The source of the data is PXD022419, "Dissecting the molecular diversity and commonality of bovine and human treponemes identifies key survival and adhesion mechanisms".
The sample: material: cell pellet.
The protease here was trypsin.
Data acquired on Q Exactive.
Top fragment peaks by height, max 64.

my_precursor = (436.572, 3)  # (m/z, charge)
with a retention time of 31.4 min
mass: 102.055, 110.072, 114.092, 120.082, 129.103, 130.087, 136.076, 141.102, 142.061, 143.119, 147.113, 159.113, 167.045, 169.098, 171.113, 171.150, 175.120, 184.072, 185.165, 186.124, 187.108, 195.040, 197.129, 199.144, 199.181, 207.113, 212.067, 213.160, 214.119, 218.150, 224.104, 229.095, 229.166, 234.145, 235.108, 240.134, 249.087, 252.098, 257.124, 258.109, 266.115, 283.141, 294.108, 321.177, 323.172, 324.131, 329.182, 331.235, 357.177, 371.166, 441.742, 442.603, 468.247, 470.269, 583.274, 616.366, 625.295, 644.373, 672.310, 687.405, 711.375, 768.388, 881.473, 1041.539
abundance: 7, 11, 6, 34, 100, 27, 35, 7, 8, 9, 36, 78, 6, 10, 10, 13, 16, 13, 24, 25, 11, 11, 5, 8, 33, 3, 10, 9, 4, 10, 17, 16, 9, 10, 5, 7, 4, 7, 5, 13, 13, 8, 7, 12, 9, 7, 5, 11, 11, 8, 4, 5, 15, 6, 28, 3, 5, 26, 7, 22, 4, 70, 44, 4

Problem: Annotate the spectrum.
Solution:
120.082	Imm-F
129.103	y1-18
130.087	y1-17
147.113	y1
212.067	b2-17
229.095	b2
234.145	y2
321.177	y3
468.247	y4
583.274	y5
711.375	y6
768.388	y7
881.473	y8

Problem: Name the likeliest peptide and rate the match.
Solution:
1) NNVVLGKDFSSK (confidence 0.99)

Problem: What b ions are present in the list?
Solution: b2.

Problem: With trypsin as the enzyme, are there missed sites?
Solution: 1, C-terminal to K7.

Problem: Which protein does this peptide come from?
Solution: AMP-binding enzyme (TPHV1_30059, A0A0B7GU23, Treponema phagedenis), residues 139 to 150; the same sequence is also encoded elsewhere (other genes: 1).

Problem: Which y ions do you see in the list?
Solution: y1, y2, y3, y4, y5, y6, y7 and y8.